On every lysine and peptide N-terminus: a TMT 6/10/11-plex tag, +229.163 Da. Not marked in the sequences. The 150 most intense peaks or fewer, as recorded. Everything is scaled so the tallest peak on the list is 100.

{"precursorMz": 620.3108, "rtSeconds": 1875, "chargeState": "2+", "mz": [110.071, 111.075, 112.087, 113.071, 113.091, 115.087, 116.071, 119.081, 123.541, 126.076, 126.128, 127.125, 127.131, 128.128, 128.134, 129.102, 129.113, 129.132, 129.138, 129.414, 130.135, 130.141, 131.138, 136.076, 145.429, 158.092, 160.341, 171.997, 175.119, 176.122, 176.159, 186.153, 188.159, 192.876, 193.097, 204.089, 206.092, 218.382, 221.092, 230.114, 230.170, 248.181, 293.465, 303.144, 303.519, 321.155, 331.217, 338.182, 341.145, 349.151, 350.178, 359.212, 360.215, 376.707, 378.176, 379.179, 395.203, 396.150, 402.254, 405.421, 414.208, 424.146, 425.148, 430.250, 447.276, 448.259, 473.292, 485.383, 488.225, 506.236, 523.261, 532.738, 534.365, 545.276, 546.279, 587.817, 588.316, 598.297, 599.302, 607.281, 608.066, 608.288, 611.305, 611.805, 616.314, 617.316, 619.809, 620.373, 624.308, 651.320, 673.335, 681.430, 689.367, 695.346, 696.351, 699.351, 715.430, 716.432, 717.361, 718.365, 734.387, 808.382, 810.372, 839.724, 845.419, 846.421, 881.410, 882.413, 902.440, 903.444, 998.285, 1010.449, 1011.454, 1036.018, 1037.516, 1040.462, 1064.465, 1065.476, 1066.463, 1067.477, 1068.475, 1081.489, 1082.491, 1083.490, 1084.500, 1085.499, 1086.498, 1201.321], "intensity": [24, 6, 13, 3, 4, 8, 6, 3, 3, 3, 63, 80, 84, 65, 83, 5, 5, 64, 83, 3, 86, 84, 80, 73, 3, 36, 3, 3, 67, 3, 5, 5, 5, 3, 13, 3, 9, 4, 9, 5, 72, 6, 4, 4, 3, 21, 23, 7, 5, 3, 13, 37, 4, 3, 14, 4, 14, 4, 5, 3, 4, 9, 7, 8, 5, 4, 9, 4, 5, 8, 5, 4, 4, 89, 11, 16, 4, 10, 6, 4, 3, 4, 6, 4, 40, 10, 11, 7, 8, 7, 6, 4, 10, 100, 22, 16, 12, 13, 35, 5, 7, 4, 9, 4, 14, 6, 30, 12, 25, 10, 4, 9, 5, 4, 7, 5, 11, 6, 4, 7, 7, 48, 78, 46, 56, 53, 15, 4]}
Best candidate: EADATQGYR
Confidence: confident
Modifications: only the fixed ones
Chemical formula: C49[13C]4H83N14[15N]O19
Precursor error: -1.9 ppm
Intensity explained: 72%
Bonds covered: 8 of 8
From protein: Glycogen [starch] synthase (GYS1, A0A9L0R5Z0)
Location: 716-724
Protein's organism: Equus caballus
Precursor neutral mass: 1238.607 Da
Residues the ladder does not order: none
Annotation: 695.346 -> y6, 545.276 -> b3, 130.135 -> tag reporter, 127.131 -> tag reporter, 130.141 -> tag reporter, 128.134 -> tag reporter, 129.138 -> tag reporter, 131.138 -> tag reporter, 127.125 -> tag reporter, 136.076 -> imm Y, 230.170 -> cleaved tag, 175.119 -> y1, 128.128 -> tag reporter, 129.132 -> tag reporter, 126.128 -> tag reporter, 616.314 -> b4, 359.212 -> b1, 158.092 -> y1-NH3, 717.361 -> b5, 881.410 -> y8, 902.440 -> b7, 331.217 -> a1, 696.351 -> y6 M+1, 321.155 -> y2-NH3, 699.351 -> b5-H2O, 845.419 -> b6, 378.176 -> y3-NH3, 395.203 -> y3, 193.097 -> int. GY-CO, 112.087 -> imm R-NH3, 882.413 -> y8 M+1, 546.279 -> b3 M+1, 903.444 -> b7 M+1, 598.297 -> b4-H2O, 689.367 -> a5, 617.316 -> b4 M+1, 221.092 -> int. GY, 810.372 -> y7, 430.250 -> b2, 624.308 -> y5, 506.236 -> y4-NH3, 338.182 -> y2, 611.305 -> parent-H2O^2, 846.421 -> b6 M+1, 599.302 -> b4-H2O M+1, 402.254 -> a2, 523.261 -> y4, 129.113 -> imm R, 718.365 -> b5 M+1, 230.114 -> int. TQ, 360.215 -> b1 M+1, 379.179 -> y3-NH3 M+1, 607.281 -> y5-NH3, 588.316 -> a4, 611.805 -> parent-H2O^2 M+1, 349.151 -> int. QGY, 176.122 -> y1 M+1

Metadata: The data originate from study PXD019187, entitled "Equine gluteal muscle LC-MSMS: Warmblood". The material is from Equus caballus. Experimental condition: strain: Warmblood; material: gluteus medius muscle; mixed groups: myofibrillar myopathy and control horses in one TMT10 set; extract: RIPA buffer protein extract, tryptic peptides. The peptides result from digestion with trypsin. MS instrument: Q Exactive HF.